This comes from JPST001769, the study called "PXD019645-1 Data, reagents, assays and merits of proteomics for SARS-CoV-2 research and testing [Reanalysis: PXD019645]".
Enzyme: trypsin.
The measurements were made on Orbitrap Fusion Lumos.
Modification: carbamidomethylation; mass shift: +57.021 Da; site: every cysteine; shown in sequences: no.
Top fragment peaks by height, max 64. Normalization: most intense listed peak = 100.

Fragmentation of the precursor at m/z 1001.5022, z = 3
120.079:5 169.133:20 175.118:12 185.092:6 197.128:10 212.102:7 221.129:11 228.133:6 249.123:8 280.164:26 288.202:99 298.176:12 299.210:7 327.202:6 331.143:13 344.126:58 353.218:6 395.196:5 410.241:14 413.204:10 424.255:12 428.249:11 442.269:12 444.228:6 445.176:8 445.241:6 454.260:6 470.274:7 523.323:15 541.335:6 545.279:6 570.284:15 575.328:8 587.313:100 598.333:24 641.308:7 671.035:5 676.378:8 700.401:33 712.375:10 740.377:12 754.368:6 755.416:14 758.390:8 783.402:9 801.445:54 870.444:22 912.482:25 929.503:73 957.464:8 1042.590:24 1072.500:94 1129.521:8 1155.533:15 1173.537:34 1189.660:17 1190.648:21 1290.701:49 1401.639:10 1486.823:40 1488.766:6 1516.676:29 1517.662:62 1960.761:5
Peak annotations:
175.118  y(1)
288.202  y(2)
587.313  y(5)
700.401  y(6)
801.445  y(7)
929.503  y(8)
1042.590  y(9)
1189.660  y(10)
1290.701  y(11)
1486.823  y(13)
470.274  b(4)
598.333  b(5)
712.375  b(6)
783.402  b(7)
870.444  b(8)
957.464  b(9)
1072.500  b(10)
1173.537  b(11)
1401.639  b(13)
1516.676  b(14)
570.284  y(5)-NH3
912.482  y(8)-NH3
1155.533  b(11)-H2O
755.416  a(7)
169.133  int. PV-CO
185.092  int. PS
197.128  int. PV
221.129  int. TF-CO
249.123  int. TF
280.164  int. PVT-H2O
298.176  int. PVT
344.126  int. PMD
413.204  int. DPVT
445.176  int. DTPM
445.241  int. PVTF
120.079  imm(F)
Hits:
* RELAQNASSDTPMDPVTFIQTLPSDLR (prob. 99%)
Modified residues: none | Formula: C128H208N36O45S | Error: +1.1 ppm | Intensity explained: 77% | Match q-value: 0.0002